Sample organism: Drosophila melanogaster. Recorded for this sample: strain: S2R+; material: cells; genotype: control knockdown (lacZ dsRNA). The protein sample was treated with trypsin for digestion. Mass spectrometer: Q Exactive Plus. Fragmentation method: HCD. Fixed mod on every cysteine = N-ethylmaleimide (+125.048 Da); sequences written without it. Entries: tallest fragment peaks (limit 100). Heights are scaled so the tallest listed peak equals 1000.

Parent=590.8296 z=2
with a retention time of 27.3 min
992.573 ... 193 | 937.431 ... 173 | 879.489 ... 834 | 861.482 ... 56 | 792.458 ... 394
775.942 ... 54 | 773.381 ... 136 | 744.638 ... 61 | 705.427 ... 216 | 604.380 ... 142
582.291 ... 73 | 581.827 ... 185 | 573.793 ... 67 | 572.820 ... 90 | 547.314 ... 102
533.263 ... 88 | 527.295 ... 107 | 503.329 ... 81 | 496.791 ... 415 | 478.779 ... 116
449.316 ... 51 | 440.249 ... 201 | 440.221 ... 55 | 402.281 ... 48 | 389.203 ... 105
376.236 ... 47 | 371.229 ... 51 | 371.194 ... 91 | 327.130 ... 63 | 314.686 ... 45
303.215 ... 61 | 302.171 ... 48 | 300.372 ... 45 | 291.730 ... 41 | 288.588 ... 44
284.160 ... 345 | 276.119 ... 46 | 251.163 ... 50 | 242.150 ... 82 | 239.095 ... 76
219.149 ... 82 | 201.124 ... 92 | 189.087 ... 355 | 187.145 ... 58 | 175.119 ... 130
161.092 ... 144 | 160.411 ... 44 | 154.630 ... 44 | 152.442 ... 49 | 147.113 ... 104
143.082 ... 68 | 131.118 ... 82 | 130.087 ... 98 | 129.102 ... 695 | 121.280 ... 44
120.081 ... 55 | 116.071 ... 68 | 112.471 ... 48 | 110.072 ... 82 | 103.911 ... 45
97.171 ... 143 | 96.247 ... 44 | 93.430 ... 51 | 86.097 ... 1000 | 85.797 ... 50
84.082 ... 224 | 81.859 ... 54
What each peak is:
147.113 y1
303.215 y2
402.281 y3
503.329 y4
604.380 y5
705.427 y6
792.458 y7
879.489 y8
440.249 y8++
992.573 y9
496.791 y9++
547.314 y10++
189.087 b2
302.171 b3
389.203 b4
129.102 y1-H2O
130.087 y1-NH3
861.482 y8-H2O
284.160 b3-H2O
371.194 b4-H2O
161.092 a2
581.827 precursor-H2O++
201.124 internal IS
276.119 internal SST
84.082 K-NH3 immonium
86.097 L/I immonium
Ranked matches:
* STISSTTTVRK, 0.99
Protein match: 205 kDa microtubule-associated protein (Map205, P23226); Residues the ladder does not order: none